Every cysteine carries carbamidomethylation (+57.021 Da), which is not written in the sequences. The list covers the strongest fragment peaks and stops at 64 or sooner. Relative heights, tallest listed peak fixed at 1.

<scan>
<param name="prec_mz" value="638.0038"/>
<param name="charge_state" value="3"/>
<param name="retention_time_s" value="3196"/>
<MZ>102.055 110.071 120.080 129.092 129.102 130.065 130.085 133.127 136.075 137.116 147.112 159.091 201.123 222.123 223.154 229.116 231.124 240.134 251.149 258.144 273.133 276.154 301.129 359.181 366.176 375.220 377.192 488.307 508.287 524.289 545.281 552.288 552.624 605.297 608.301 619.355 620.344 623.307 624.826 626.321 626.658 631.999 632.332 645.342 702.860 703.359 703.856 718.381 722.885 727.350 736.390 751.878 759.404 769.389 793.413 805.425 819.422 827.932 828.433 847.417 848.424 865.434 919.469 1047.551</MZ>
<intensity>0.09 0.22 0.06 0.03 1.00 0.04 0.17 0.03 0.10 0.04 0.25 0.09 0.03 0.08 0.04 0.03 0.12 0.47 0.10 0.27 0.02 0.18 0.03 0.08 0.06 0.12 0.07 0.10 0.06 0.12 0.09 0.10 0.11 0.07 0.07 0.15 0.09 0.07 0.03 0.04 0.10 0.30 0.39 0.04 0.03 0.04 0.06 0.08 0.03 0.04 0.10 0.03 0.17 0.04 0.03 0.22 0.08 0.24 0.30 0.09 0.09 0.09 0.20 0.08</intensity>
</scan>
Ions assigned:
y1 +K 147.112
y2 +E 276.154
y3 +V 375.220
y4 +L 488.307
y5 +M 619.355
y6 +W 805.425
y7 +N 919.469
y8 +K 1047.551
y8++ 524.289
y10++ +LE 645.342
y11++ +D 702.860
y12++ +L 759.404
y13++ +H 827.932
y13+++ 552.288
b2 +EK 258.144
b4 +HL 508.287
b5 +D 623.307
b6 +L 736.390
b7 +E 865.434
b12++ 769.389
y1-H2O 129.102
y1-NH3 130.085
y13-NH3++ 819.422
b2-H2O 240.134
b3-H2O 377.192
b5-H2O 605.297
b6-H2O 718.381
b7-H2O 847.417
b7-NH3 848.424
b9-H2O++ 545.281
b11-H2O++ 703.856
a1 102.055
parent-H2O+++ 631.999
parent-NH3+++ 632.332
int LD-CO 201.123
int HL-CO 223.154
int LD 229.116
int HL 251.149
int NW-CO 273.133
int NW 301.129
int HLD 366.176
Imm-H 110.071
Imm-W 159.091
y13+++ isotope 552.624
y11++ isotope 703.359
y13++ isotope 828.433
Sequence: EKHLDLEKNWMLVEK (0.99)
Modified residues: none
Molecular formula: C86H138N22O25S
Calculated monoisotopic mass: 1910.9924 Da
Matched intensity: 87%
Bonds covered: 13 of 14
Protein: Adenosine kinase (ADK, P55263)
Order not fixed by the main ion series: E1-K2

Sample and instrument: Sampled organism(s): Homo sapiens. Sample details: extract: whole proteome; method: triplex SILAC (light/medium/heavy), basic reversed-phase fractionation, Q Exactive; silac mix: light lenalidomide 1 uM, medium lenalidomide 10 uM, heavy DMSO; fraction: 07. The enzyme used for digestion was trypsin. Fragmented using HCD.